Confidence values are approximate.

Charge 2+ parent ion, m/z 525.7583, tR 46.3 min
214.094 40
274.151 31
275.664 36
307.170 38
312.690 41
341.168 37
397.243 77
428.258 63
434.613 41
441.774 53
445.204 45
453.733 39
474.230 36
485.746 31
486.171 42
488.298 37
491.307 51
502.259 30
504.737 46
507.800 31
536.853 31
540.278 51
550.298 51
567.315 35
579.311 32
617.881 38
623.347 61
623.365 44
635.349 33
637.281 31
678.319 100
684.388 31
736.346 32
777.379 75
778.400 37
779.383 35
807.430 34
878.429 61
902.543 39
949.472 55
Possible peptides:
1. TATVMWWR 0.90
Mods: none
Molecular formula: C49H71N13O11S
Monoisotopic mass: 1049.5117 Da
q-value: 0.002
Order not shown by the fragments: M5-R8
Assigned peaks: 678.319 is y4; 777.379 is y5; 878.429 is y6; 949.472 is y7

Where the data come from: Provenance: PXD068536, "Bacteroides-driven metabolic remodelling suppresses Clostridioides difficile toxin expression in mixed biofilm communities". The biological material was derived from Phocaeicola dorei CL02T00C15. Sample details: strain: CL02T00C15; medium: SAB+ broth. Enzyme: trypsin. MS/MS acquired on timsTOF Pro.